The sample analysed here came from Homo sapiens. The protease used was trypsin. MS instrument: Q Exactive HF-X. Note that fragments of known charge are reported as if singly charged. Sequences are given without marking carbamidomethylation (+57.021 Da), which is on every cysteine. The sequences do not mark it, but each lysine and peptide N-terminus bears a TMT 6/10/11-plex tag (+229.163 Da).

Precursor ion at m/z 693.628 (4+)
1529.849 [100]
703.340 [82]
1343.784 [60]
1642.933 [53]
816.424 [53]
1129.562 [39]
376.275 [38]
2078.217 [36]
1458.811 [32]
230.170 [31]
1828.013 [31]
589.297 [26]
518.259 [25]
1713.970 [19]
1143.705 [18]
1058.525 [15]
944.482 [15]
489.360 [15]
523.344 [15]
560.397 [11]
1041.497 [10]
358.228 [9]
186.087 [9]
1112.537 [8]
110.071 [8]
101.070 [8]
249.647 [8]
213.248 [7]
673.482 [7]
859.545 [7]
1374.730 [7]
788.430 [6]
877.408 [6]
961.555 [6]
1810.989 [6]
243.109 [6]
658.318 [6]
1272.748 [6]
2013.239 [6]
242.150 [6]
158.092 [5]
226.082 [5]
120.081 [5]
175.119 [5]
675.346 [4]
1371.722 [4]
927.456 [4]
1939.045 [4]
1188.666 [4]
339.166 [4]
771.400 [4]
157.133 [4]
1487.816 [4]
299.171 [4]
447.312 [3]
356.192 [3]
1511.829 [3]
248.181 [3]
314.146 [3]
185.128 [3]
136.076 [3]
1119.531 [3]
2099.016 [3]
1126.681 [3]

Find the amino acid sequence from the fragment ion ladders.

The precursor's neutral mass is 2770.483 Da, given m/z 693.628 and charge 4+.

The y ladder begins at 19.018 (water plus a proton) and is read from the C-terminus:
y1 376.275: +357.257 = K(+229.16)
y2 489.360: +113.085 = L/I
y3 560.397: +71.037 = A
y4 673.482: +113.085 = L/I
y(n) 859.545: +186.063 = a gap consistent with W, or A + D, or E + G
y(n) 1143.705: +284.160 = a gap consistent with Q + R
y(n) 1272.748: +129.043 = E
y(n) 1343.784: +71.036 = A
y(n) 1458.811: +115.027 = D
y(n) 1529.849: +71.038 = A
y(n) 1642.933: +113.084 = L/I
y(n) 1713.970: +71.037 = A
y(n) 1828.013: +114.043 = N
Going from the last y ion to the whole peptide (MH+): 943.48 = a gap (residues unknown)

b series read N-terminus first; origin at a proton (1.007):
b1 358.228: +357.221 = Q with the terminal +229.16
b2 518.259: +160.031 = C(+57.02)
b3 589.297: +71.038 = A
b4 703.340: +114.043 = N
b5 816.424: +113.084 = L/I
b6 944.482: +128.058 = Q
b7 1058.525: +114.043 = N
b8 1129.562: +71.037 = A
b(n) 2099.016: +969.454 = a gap (residues unknown)

From these steps alone: QCANLQNALADAE[gap 284.160][gap 186.063]LALK. Any L could be I.

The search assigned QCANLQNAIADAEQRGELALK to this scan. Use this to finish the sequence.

The gap of 284.160 is QR, calculated 284.160.
The gap of 186.063 is GE, calculated 186.064.
Calculated mass 2770.480 Da; observed 2770.483 Da.

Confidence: 99%
Matched peaks: 101.070 is Imm-Q, 157.133 is AI-CO internal, 158.092 is AN-CO internal, 185.128 is AI internal, 186.087 is AN internal, 230.170 is tag ion, 242.150 is LQ internal, 243.109 is QN internal, 299.171 is ANL internal, 314.146 is QNA internal, 356.192 is NLQ internal, 358.228 is b1, 376.275 is y1, 489.360 is y2, 518.259 is b2, 560.397 is y3, 589.297 is b3, 673.482 is y4, 675.346 is a4, 703.340 is b4, 788.430 is a5, 816.424 is b5, 859.545 is y6, 927.456 is b6-NH3, 944.482 is b6, 1041.497 is b7-NH3, 1058.525 is b7, 1112.537 is b8-NH3, 1126.681 is y8-NH3, 1129.562 is b8, 1143.705 is y8, 1272.748 is y9, 1343.784 is y10, 1458.811 is y11, 1511.829 is y12-H2O, 1529.849 is y12, 1642.933 is y13, 1713.970 is y14, 1810.989 is y15-NH3, 1828.013 is y15, 1939.045 is y16-NH3, 2099.016 is b17